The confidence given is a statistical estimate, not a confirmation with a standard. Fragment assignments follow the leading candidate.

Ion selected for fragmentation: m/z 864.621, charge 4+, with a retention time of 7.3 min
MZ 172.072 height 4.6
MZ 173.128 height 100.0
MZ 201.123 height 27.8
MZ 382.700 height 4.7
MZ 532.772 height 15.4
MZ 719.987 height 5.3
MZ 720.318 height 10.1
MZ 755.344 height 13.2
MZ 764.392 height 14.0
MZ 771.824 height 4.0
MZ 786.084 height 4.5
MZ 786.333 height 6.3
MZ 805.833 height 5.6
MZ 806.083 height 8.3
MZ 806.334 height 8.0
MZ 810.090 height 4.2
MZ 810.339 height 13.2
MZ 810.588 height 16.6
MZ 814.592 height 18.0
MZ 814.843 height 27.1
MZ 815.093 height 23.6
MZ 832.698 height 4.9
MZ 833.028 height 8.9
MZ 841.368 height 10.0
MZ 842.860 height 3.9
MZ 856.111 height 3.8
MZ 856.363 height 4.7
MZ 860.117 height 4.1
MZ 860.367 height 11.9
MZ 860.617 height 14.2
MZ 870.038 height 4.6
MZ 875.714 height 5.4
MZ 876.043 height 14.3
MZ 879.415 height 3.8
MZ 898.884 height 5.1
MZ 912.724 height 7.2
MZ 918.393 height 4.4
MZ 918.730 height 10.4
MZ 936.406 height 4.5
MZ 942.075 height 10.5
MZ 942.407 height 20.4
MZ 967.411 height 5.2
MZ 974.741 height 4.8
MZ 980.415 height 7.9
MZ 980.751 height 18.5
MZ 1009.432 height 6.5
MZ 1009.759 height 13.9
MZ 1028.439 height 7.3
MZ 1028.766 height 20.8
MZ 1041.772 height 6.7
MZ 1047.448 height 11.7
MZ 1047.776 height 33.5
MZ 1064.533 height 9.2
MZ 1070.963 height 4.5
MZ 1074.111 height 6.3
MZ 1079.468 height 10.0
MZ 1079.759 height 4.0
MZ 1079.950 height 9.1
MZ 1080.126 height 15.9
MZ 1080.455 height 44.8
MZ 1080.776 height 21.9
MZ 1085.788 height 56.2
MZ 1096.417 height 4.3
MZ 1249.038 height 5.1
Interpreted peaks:
| m/z | ion |
|---|---|
| 764.392 | y(7) |
| 382.700 | y(7) 2+ |
| 879.415 | y(8) +D |
| 1064.533 | y(10) +GK |
| 532.772 | y(10) 2+ |
| 755.344 | y(14) 2+ |
| 841.368 | y(16) 2+ +GD |
| 898.884 | y(17) 2+ +N(+0.98) |
| 967.411 | y(18) 2+ +H |
| 720.318 | y(20) 3+ +PQ |
| 1249.038 | y(23) 2+ +SNH |
| 833.028 | y(23) 3+ |
| 876.043 | y(24) 3+ +E |
| 918.730 | y(25) 3+ +Q |
| 942.407 | y(26) 3+ +A |
| 980.751 | y(27) 3+ +D |
| 1009.759 | y(28) 3+ +S |
| 1028.766 | y(29) 3+ +G |
| 1047.776 | y(30) 3+ +G |
| 786.084 | y(30) 4+ |
| 1085.788 | y(31) 3+ +N |
| 814.592 | y(31) 4+ |
| 842.860 | y(32) 4+ +L |
| 201.123 | b(2) +SL |
| 1070.963 | y(20)-H2O 2+ |
| 1028.439 | b(11)-H2O |
| 173.128 | a(2) |
| 860.117 | precursor-H2O 4+ |
| 860.367 | precursor-NH3 4+ |
| 172.072 | int NG |
| 786.333 | y(30) 4+ isotope |
| 814.843 | y(31) 4+ isotope |
| 815.093 | y(31) 4+ 2nd isotope |
| 860.617 | precursor-NH3 4+ isotope |
Call: SLNGGSDAQESNHPQHN(+0.98)GDSNEDGKDSREASSK
P(correct): 0.98
Other candidates: none in contention
Chemical formula: C133H207N47O62; Theoretical neutral mass: 3454.4490 Da; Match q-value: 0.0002; Protein's organism: Mus musculus; Measured neutral mass: 3454.455 Da

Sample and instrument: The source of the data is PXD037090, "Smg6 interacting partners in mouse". Species sampled: Mus musculus. Recorded for this sample: material: chromatoid body from testis; genotype: control (Smg6 floxed, Ngn3-Cre negative); extract: DDX4 immunoprecipitation (chromatoid body isolation). The proteins underwent trypsin digestion. The instrument in this experiment was LTQ Orbitrap Elite; ions were fragmented by HCD.